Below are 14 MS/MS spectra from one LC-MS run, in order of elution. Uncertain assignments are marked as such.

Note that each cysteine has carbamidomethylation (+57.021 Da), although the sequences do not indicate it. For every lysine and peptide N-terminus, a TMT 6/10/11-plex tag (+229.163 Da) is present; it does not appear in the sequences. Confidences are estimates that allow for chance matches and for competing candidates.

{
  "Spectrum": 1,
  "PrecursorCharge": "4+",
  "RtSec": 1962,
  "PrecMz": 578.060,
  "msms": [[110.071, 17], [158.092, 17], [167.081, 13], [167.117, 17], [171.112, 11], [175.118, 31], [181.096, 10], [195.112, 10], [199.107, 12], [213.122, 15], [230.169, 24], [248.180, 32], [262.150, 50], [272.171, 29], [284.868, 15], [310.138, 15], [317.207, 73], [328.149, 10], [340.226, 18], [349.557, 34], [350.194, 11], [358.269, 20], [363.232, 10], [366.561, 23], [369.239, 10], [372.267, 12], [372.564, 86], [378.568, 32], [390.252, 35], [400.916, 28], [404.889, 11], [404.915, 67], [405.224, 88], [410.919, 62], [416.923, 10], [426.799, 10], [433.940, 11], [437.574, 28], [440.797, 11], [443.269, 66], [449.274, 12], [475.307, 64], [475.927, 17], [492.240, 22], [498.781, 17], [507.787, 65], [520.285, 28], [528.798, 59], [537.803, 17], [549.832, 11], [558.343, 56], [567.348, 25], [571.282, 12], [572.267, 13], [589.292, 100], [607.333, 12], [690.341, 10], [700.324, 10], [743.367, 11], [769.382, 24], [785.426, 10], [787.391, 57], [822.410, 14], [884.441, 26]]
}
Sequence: RKHS(+79.97)PSPPPPTPTESR (confidence 0.98)
Calculated mass: 2308.2095 Da | Matched intensity: 32% | Backbone bonds with an ion: 9 of 15 | Species: Homo sapiens
Peaks accounted for: 589.292 [y5] | 475.307 [b4-H3PO4++] | 787.391 [y7] | 262.150 [y2] | 175.118 [y1] | 884.441 [y8] | 567.348 [b6-H3PO4++] | 230.169 [whole tag] | 769.382 [y7-H2O] | 492.240 [y4] | 110.071 [H immonium] | 475.927 [b8+++] | 158.092 [y1-NH3] | 310.138 [int(PTE-H2O)] | 572.267 [y5-NH3] | 571.282 [y5-H2O] | 372.267 [b2++] | 607.333 [b6-H2O++] | 440.797 [b3++] | 690.341 [y6] | 328.149 [int(PTE)]

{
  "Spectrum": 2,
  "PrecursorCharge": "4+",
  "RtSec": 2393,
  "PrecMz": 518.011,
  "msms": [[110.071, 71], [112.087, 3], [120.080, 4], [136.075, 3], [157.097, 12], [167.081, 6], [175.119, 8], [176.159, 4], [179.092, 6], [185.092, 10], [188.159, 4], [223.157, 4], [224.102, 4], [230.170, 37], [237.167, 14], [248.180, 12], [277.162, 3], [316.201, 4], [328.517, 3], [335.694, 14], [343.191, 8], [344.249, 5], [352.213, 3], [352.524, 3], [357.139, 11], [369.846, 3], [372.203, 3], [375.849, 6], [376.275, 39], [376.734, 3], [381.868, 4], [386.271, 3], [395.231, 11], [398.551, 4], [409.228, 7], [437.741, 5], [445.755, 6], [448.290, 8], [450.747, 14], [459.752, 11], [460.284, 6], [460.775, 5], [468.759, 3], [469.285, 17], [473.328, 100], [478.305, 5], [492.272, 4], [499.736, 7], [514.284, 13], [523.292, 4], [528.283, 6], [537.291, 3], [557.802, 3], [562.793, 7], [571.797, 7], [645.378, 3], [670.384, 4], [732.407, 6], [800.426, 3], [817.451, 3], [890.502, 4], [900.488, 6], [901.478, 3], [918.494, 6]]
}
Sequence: RSQS(+79.97)FTHSPSGDPK (confidence 0.65) / RS(+79.97)QSFTHSPSGDPK (confidence 0.30)
The fragments leave the site open.
Species: Homo sapiens
Peaks accounted for, taking the likeliest candidate: 473.328 [y2] | 110.071 [H immonium] | 376.275 [y1] | 230.170 [whole tag] | 335.694 [b4-H3PO4++] | 237.167 [y2++] | 157.097 [int(SP-CO)] | 357.139 [int(PSGD)] | 459.752 [b6-H3PO4++] | 185.092 [int(SP)] | 499.736 [b6-H2O++] | 571.797 [b8-H3PO4++] | 409.228 [b5-H3PO4++] | 528.283 [b7-H3PO4++] | 918.494 [b6-H3PO4] | 732.407 [y5] | 167.081 [int(SP-H2O)] | 120.080 [F immonium] | 670.384 [b4-H3PO4] | 645.378 [y4] | 817.451 [b5-H3PO4] | 386.271 [b1] | 112.087 [R-NH3 immonium]

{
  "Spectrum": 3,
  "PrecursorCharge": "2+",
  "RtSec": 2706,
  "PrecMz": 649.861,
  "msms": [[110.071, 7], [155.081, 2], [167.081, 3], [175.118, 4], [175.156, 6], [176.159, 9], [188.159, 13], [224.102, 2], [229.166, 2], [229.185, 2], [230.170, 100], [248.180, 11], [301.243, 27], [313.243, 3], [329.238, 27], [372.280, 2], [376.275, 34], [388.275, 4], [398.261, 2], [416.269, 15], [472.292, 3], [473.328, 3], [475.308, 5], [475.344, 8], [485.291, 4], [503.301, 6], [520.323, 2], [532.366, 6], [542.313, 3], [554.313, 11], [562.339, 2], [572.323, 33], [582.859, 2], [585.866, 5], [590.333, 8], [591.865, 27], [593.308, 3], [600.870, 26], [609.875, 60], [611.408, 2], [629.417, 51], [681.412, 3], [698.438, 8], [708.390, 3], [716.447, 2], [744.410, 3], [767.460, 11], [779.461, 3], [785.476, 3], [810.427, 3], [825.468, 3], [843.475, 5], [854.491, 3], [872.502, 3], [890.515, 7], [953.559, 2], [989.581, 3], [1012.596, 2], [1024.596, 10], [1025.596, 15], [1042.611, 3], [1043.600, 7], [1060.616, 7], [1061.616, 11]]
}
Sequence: VSSS(+79.97)PGVK (confidence 0.95)
Calculated mass: 1297.7049 Da | Matched intensity: 55% | Backbone bonds with an ion: 7 of 7 | Species: Homo sapiens
Peaks accounted for: 230.170 [whole tag] | 629.417 [y4] | 376.275 [y1] | 572.323 [b4-H3PO4] | 329.238 [b1] | 301.243 [a1] | 600.870 [precursor-H3PO4++] | 416.269 [b2] | 475.344 [y2] | 698.438 [y5-H3PO4] | 503.301 [b3] | 532.366 [y3] | 475.308 [a3] | 388.275 [a2] | 485.291 [b3-H2O] | 825.468 [b7-H3PO4] | 872.502 [y7-H3PO4] | 785.476 [y6-H3PO4] | 611.408 [y4-H2O] | 398.261 [b2-H2O]

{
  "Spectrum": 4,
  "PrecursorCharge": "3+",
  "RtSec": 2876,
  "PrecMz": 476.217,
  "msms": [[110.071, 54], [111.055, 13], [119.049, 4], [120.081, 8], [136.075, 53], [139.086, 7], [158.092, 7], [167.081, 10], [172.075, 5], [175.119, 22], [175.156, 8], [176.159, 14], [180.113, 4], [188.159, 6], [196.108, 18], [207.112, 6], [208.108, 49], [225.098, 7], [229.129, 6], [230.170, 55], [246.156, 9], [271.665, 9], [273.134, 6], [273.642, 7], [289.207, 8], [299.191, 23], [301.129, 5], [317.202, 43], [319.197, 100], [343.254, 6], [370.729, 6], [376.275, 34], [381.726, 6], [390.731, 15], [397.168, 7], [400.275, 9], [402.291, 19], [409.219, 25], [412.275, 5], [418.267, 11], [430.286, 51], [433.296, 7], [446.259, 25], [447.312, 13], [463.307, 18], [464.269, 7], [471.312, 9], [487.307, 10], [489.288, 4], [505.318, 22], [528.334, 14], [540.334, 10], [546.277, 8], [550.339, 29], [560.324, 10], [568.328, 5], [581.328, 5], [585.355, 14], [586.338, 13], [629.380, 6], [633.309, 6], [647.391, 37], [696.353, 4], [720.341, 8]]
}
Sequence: SFYS(+79.97)SHYAR (confidence 0.70) / SFY(+79.97)SSHYAR (confidence 0.20) / S(+79.97)FYSSHYAR (confidence 0.05)
The fragments leave the site open.
Species: Homo sapiens
Peaks accounted for, taking the likeliest candidate: 230.170 [whole tag] | 110.071 [H immonium] | 136.075 [Y immonium] | 317.202 [b1] | 409.219 [y3] | 446.259 [b2-H2O] | 175.119 [y1] | 246.156 [y2] | 546.277 [y4] | 289.207 [a1] | 120.081 [F immonium] | 464.269 [b2] | 158.092 [y1-NH3] | 273.642 [y4++] | 633.309 [y5] | 229.129 [y2-NH3] | 696.353 [b4-H3PO4]

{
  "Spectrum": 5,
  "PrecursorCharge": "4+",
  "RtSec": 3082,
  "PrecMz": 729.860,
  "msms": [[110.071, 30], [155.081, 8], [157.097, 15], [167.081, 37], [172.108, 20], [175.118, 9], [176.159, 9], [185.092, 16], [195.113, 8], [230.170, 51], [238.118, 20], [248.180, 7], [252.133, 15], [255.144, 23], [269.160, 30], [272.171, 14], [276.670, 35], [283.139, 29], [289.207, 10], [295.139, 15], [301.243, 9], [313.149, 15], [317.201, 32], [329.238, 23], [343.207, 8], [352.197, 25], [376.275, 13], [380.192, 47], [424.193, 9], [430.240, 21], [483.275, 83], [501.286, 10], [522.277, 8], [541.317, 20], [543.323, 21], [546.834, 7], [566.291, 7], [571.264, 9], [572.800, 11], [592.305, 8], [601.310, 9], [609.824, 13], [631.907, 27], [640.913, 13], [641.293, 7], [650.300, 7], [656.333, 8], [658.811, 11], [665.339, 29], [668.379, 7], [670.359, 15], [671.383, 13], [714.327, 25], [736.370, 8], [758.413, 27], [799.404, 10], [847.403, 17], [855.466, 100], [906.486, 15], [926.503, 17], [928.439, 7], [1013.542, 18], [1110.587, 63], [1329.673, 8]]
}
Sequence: SPSPPT(+79.97)QHTGQPPGQPSAPSQLSAPR (confidence 0.55) / SPS(+79.97)PPTQHTGQPPGQPSAPSQLSAPR (confidence 0.40)
The fragments leave the site open.
Species: Homo sapiens
Peaks accounted for, taking the likeliest candidate: 855.466 [y8] | 483.275 [b3-H2O] | 1110.587 [y11] | 230.170 [whole tag] | 380.192 [int(GQPP)] | 167.081 [int(PS-H2O)] | 317.201 [b1] | 110.071 [H immonium] | 283.139 [int(GQP)] | 665.339 [b11-H3PO4++] | 758.413 [y7] | 714.327 [b11++] | 255.144 [y2-NH3] | 430.240 [y4] | 543.323 [y5] | 172.108 [y3++] | 1013.542 [y10] | 926.503 [y9] | 185.092 [int(PS)] | 295.139 [int(QPS-H2O)] | 906.486 [b7-H3PO4] | 252.133 [int(PPG)] | 157.097 [int(PS-CO)] | 313.149 [int(QPS)] | 272.171 [y2] | 671.383 [y6] | 572.800 [b9-H3PO4++] | 501.286 [b3] | 289.207 [a1] | 601.310 [b10-H3PO4++] | 175.118 [y1] | 424.193 [int(QHTG)] | 571.264 [b8++] | 1329.673 [b11-H3PO4] | 522.277 [b8-H3PO4++] | 195.113 [int(PP)] | 155.081 [int(PG)] | 343.207 [y3] | 641.293 [b10-H2O++] | 650.300 [b10++]

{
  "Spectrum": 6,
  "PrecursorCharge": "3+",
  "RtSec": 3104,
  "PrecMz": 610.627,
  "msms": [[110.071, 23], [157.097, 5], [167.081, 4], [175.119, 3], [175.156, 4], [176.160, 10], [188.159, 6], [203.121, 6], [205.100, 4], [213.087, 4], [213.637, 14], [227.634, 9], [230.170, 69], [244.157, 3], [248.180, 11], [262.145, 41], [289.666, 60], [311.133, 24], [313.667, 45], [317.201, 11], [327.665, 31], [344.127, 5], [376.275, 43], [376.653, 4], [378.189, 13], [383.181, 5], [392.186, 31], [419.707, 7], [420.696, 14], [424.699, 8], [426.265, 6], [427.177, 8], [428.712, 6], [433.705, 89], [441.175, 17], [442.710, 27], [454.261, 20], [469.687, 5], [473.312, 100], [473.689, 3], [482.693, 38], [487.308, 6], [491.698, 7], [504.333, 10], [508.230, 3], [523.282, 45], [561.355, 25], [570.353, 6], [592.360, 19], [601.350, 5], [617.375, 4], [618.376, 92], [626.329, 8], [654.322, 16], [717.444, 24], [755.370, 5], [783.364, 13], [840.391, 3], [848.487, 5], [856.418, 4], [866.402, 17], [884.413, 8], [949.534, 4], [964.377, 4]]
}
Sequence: SHS(+79.97)METMVGGQK (confidence 0.99)
Calculated mass: 1828.8619 Da | Matched intensity: 57% | Backbone bonds with an ion: 11 of 11 | Species: Homo sapiens
Peaks accounted for: 618.376 [y4] | 230.170 [whole tag] | 523.282 [b3-H3PO4] | 376.275 [y1] | 262.145 [b3-H3PO4++] | 482.693 [b6-H2O++] | 392.186 [b5-H3PO4++] | 327.665 [b4-H3PO4++] | 442.710 [b6-H3PO4++] | 561.355 [y3] | 311.133 [b3++] | 717.444 [y5] | 110.071 [H immonium] | 454.261 [b2] | 441.175 [b5++] | 654.322 [b4-H3PO4] | 783.364 [b5-H3PO4] | 317.201 [b1] | 504.333 [y2] | 227.634 [b2++] | 884.413 [b6-H3PO4] | 491.698 [b6++] | 487.308 [y2-NH3] | 426.265 [a2] | 157.097 [int(VG)] | 601.350 [y4-NH3] | 848.487 [y6] | 376.653 [b4++] | 964.377 [b6-H2O] | 949.534 [y7] | 508.230 [b7-H3PO4++] | 244.157 [y2-NH3++]

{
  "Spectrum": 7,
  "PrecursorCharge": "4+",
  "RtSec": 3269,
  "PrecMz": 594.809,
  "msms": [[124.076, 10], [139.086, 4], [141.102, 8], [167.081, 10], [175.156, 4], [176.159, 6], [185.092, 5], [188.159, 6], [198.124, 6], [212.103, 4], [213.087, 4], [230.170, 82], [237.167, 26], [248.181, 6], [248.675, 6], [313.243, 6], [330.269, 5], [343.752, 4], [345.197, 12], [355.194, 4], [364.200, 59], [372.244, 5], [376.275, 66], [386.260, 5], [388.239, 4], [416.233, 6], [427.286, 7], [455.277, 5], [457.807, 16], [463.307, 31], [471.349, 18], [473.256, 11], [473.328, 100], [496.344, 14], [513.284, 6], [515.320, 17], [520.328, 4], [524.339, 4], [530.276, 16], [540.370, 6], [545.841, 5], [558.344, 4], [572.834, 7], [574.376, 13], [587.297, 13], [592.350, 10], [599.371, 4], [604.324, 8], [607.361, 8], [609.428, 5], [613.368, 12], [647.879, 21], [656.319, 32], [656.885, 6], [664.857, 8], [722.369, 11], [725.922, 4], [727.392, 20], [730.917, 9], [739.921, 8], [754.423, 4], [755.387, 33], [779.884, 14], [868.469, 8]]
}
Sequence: DAGGGS(+79.97)VLKSPS(+79.97)QTPK (confidence 0.70) / DAGGGS(+79.97)VLKS(+79.97)PSQTPK (confidence 0.20)
The fragments leave the site open.
Species: Homo sapiens
Peaks accounted for, taking the likeliest candidate: 473.328 [y2] | 230.170 [whole tag] | 376.275 [y1] | 755.387 [b7-H3PO4] | 656.319 [b6-H3PO4] | 237.167 [y2++] | 471.349 [int(LK)] | 530.276 [b4] | 587.297 [b5] | 574.376 [y3] | 345.197 [b1] | 613.368 [b9-H3PO4++] | 473.256 [b3] | 167.081 [int(SP-H2O)] | 868.469 [b8-H3PO4] | 416.233 [b2] | 656.885 [b10-H3PO4++] | 185.092 [int(SP)] | 388.239 [a2]

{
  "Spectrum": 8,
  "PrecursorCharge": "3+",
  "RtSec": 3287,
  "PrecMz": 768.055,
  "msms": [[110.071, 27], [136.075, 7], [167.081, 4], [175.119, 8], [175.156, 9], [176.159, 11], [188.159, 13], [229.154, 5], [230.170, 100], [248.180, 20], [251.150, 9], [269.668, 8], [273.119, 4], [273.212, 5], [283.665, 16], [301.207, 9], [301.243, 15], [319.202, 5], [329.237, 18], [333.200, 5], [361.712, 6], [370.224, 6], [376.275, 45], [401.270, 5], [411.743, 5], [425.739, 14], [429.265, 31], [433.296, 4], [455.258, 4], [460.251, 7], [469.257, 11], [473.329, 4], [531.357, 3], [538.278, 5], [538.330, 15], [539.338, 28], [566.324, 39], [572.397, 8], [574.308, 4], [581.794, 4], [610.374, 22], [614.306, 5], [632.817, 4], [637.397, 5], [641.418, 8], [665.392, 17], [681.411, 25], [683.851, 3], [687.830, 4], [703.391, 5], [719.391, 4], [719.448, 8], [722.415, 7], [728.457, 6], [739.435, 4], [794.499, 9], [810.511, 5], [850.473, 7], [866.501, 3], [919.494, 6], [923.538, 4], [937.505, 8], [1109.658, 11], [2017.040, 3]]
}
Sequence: AQHVGQSSS(+79.97)STELAAYK (confidence 0.35) / AQHVGQSS(+79.97)SSTELAAYK (confidence 0.25) / AQHVGQSSSS(+79.97)TELAAYK (confidence 0.20) / AQHVGQSSSST(+79.97)ELAAYK (confidence 0.15)
The fragments leave the site open.
Species: Homo sapiens
Peaks accounted for, taking the likeliest candidate: 230.170 [whole tag] | 376.275 [y1] | 566.324 [b3] | 429.265 [b2] | 539.338 [y2] | 110.071 [H immonium] | 681.411 [y4] | 610.374 [y3] | 665.392 [b4] | 283.665 [b3++] | 538.330 [a3] | 425.739 [b6++] | 469.257 [b7++] | 301.207 [b1] | 794.499 [y5] | 937.505 [b7] | 722.415 [b5] | 136.075 [Y immonium] | 460.251 [b7-H2O++] | 850.473 [b6] | 361.712 [b5++] | 919.494 [b7-H2O] | 637.397 [a4] | 333.200 [b4++] | 273.212 [a1] | 401.270 [a2] | 923.538 [y6] | 273.119 [int(GQS)]

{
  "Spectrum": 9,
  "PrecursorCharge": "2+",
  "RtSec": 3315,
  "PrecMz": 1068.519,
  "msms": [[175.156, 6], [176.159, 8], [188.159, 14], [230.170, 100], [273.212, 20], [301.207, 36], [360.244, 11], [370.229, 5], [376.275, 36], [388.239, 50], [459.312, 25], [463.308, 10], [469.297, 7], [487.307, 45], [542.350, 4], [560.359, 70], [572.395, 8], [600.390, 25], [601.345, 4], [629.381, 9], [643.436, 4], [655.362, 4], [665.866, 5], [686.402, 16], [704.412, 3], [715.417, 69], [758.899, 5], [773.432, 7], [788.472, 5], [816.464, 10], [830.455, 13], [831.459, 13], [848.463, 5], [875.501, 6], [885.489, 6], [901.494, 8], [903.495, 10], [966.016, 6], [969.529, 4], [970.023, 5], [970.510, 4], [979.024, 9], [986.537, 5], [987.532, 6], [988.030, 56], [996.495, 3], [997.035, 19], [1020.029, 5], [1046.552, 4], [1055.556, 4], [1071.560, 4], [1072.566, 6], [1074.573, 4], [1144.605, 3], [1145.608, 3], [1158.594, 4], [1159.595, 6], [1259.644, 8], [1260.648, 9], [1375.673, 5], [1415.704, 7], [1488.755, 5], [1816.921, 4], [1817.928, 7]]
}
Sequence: ASVLDTSM(+15.99)SAGSGS(+79.97)PSK (confidence 0.85) / ASVLDTSM(+15.99)SAGS(+79.97)GSPSK (confidence 0.10)
The fragments leave the site open.
Calculated mass: 2135.0223 Da | Matched intensity: 72% | Backbone bonds with an ion: 10 of 16 | Species: Homo sapiens
Peaks accounted for, taking the likeliest candidate: 230.170 [whole tag] | 560.359 [y3] | 715.417 [b5] | 388.239 [b2] | 487.307 [b3] | 376.275 [y1] | 301.207 [b1] | 600.390 [b4] | 459.312 [a3] | 273.212 [a1] | 686.402 [y5-H3PO4] | 831.459 [y7-H3PO4 isotope] | 830.455 [y7-H3PO4] | 360.244 [a2] | 463.308 [y2] | 903.495 [b7] | 816.464 [b6] | 629.381 [y4-H3PO4] | 572.395 [a4] | 901.494 [y8-H3PO4] | 773.432 [y6-H3PO4] | 469.297 [b3-H2O] | 875.501 [a7] | 987.532 [b8-CH4SO isotope] | 885.489 [b7-H2O] | 370.229 [b2-H2O] | 986.537 [b8-CH4SO] | 788.472 [a6] | 542.350 [y3-H2O] | 1145.608 [b10-CH4SO isotope] | 1144.605 [b10-CH4SO]

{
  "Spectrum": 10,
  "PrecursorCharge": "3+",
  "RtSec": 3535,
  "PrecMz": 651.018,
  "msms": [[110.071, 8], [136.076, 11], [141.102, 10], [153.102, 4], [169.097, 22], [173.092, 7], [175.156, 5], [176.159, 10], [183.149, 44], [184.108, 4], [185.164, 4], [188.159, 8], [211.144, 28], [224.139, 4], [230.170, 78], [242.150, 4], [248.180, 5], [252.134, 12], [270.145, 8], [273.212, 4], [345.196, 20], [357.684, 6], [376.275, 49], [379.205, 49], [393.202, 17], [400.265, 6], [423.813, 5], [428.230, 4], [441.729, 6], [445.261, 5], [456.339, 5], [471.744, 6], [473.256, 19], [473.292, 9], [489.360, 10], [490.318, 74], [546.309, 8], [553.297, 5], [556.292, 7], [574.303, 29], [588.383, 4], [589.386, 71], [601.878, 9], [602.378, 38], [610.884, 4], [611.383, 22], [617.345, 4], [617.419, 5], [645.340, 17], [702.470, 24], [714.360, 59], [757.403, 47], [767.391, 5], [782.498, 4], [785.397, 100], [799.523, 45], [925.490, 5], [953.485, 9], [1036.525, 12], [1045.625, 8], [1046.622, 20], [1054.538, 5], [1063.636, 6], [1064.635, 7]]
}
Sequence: DQTAS(+79.97)APATPLVNK (confidence 0.99)
Calculated mass: 1950.0229 Da | Matched intensity: 67% | Backbone bonds with an ion: 9 of 13 | Species: Homo sapiens
Peaks accounted for: 785.397 [b6-H3PO4] | 230.170 [whole tag] | 490.318 [y2] | 589.386 [y3] | 714.360 [b5-H3PO4] | 376.275 [y1] | 799.523 [y5] | 183.149 [int(PL-CO)] | 574.303 [b3] | 211.144 [int(PL)] | 702.470 [y4] | 169.097 [int(AP)] | 345.196 [b1] | 473.256 [b2] | 645.340 [b4] | 252.134 [int(PAT-H2O)] | 141.102 [int(AP-CO)] | 473.292 [y2-NH3] | 953.485 [b8-H3PO4] | 546.309 [a3] | 270.145 [int(PAT)] | 556.292 [b3-H2O] | 173.092 [int(TA)] | 400.265 [y5++] | 1054.538 [b9-H3PO4] | 445.261 [a2] | 617.345 [a4] | 782.498 [y5-NH3]

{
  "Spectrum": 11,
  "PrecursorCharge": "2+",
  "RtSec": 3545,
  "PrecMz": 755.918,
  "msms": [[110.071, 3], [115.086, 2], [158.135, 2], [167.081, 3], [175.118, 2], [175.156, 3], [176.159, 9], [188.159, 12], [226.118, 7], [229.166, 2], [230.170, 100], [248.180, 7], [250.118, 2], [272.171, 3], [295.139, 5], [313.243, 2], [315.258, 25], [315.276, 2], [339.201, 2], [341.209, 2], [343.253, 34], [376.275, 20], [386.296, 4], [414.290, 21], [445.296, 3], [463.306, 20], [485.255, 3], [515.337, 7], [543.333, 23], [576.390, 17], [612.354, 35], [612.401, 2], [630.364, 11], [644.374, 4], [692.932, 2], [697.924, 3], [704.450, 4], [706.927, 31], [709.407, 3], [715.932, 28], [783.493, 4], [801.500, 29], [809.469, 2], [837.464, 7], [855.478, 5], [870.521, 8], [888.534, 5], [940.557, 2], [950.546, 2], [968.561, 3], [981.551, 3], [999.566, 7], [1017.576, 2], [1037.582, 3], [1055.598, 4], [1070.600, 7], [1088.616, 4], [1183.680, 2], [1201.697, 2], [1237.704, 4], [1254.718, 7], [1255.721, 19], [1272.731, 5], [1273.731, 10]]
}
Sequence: LAES(+79.97)PQLSK (confidence 0.99)
Calculated mass: 1509.8210 Da | Matched intensity: 69% | Backbone bonds with an ion: 8 of 8 | Species: Homo sapiens
Peaks accounted for: 230.170 [whole tag] | 612.354 [b4-H3PO4] | 343.253 [b1] | 706.927 [precursor-H3PO4++] | 801.500 [y5] | 315.258 [a1] | 543.333 [b3] | 414.290 [b2] | 463.306 [y2] | 376.275 [y1] | 576.390 [y3] | 870.521 [y6-H3PO4] | 999.566 [y7-H3PO4] | 515.337 [a3] | 837.464 [b6-H3PO4] | 1070.600 [y8-H3PO4] | 226.118 [int(PQ)] | 704.450 [y4] | 783.493 [y5-H2O] | 386.296 [a2] | 709.407 [b5-H3PO4] | 445.296 [y2-H2O] | 1037.582 [b8-H3PO4] | 339.201 [int(PQL)] | 950.546 [b7-H3PO4]

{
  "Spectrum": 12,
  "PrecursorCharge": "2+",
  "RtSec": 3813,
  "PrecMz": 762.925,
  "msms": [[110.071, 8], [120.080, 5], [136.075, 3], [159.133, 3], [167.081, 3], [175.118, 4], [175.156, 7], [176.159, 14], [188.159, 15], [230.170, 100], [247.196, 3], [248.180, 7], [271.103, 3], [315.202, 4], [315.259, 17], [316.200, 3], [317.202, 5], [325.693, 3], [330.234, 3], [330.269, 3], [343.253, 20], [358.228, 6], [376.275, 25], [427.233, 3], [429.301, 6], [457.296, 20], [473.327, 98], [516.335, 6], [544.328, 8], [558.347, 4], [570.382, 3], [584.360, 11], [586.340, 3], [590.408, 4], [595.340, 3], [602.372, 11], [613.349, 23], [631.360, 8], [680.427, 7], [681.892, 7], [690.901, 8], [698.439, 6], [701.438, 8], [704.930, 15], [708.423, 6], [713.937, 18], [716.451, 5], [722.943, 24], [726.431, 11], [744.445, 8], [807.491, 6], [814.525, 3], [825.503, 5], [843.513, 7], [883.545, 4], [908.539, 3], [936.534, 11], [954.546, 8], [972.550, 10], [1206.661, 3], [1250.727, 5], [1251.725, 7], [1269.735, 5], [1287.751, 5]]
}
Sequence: LNSS(+79.97)IVEPK (confidence 0.98)
Calculated mass: 1523.8366 Da | Matched intensity: 59% | Backbone bonds with an ion: 8 of 8 | Species: Homo sapiens
Peaks accounted for: 230.170 [whole tag] | 473.327 [y2] | 376.275 [y1] | 613.349 [b4-H3PO4] | 343.253 [b1] | 457.296 [b2] | 713.937 [precursor-H3PO4++] | 315.259 [a1] | 726.431 [b5-H3PO4] | 584.360 [y3-H2O] | 602.372 [y3] | 544.328 [b3] | 954.546 [b7-H3PO4] | 701.438 [y4] | 516.335 [a3] | 429.301 [a2] | 825.503 [b6-H3PO4] | 883.545 [y6-H3PO4] | 814.525 [y5]

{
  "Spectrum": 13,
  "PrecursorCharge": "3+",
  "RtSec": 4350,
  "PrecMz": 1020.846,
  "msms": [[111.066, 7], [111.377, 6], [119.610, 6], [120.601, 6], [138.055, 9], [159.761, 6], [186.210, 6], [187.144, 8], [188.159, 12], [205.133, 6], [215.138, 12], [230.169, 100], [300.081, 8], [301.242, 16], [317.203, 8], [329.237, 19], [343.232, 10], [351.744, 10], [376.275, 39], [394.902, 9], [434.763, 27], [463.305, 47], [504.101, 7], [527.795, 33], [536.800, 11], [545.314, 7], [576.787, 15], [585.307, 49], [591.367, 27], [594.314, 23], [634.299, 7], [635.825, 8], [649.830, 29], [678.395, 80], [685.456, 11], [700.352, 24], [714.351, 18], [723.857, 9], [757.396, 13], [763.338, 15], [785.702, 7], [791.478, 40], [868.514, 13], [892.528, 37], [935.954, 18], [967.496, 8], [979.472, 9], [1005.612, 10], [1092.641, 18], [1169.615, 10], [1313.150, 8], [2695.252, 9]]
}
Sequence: VLSRNS(+79.97)ADDEELTNDSLTLSQSK (confidence 0.98)
Calculated mass: 3059.5066 Da | Matched intensity: 75% | Backbone bonds with an ion: 13 of 22 | Species: Homo sapiens
Peaks accounted for: 230.169 [whole tag] | 678.395 [y4] | 585.307 [b9-H3PO4++] | 463.305 [y2] | 791.478 [y5] | 376.275 [y1] | 892.528 [y6] | 527.795 [b8-H3PO4++] | 649.830 [b10-H3PO4++] | 434.763 [b6-H3PO4++] | 591.367 [y3] | 329.237 [b1] | 935.954 [b15-H3PO4++] | 714.351 [b11-H3PO4++] | 1092.641 [y8] | 301.242 [a1] | 576.787 [b8++] | 763.338 [b11++] | 868.514 [b6-H3PO4] | 215.138 [int(LT)] | 685.456 [b4] | 1169.615 [b9-H3PO4] | 343.232 [b4++] | 1005.612 [y7] | 979.472 [b16-H3PO4++] | 187.144 [int(LT-CO)] | 634.299 [b9++]

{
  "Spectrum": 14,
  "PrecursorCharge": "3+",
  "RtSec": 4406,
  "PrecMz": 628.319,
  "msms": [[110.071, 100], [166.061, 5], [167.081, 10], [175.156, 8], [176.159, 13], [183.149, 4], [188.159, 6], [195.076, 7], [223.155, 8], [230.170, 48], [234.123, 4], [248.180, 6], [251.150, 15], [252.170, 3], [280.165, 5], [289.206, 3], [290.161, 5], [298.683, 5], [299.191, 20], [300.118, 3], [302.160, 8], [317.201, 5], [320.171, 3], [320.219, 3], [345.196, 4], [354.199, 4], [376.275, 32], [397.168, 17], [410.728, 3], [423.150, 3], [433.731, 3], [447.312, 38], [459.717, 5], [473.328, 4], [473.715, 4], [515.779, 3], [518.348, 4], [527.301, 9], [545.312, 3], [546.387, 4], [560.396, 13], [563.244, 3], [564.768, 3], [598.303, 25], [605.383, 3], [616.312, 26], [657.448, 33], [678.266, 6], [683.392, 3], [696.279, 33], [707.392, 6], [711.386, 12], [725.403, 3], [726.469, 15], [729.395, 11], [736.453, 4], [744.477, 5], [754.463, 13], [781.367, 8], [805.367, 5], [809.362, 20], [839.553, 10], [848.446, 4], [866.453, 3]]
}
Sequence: S(+79.97)PSDLHIS(+79.97)PLAK (confidence 0.98)
Calculated mass: 1881.9408 Da | Matched intensity: 64% | Backbone bonds with an ion: 8 of 11 | Species: Homo sapiens
Peaks accounted for: 110.071 [H immonium] | 230.170 [whole tag] | 447.312 [y2] | 657.448 [y4] | 696.279 [b4] | 376.275 [y1] | 598.303 [b4-H3PO4] | 809.362 [b5] | 397.168 [b1] | 251.150 [int(LH)] | 726.469 [y5-H3PO4] | 560.396 [y3] | 711.386 [b5-H3PO4] | 839.553 [y6-H3PO4] | 223.155 [int(LH-CO)] | 781.367 [a5] | 678.266 [b4-H2O] | 473.715 [b6++] | 848.446 [b6-H3PO4] | 300.118 [int(PSD)] | 563.244 [b3-H2O] | 564.768 [b8-H3PO4++]

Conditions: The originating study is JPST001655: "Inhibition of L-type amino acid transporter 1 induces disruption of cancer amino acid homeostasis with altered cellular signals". The sample originates from Homo sapiens. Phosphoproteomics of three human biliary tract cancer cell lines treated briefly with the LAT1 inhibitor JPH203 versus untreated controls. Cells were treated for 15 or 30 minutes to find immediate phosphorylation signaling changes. The protease here was trypsin. What were the spectra measured on? Q Exactive.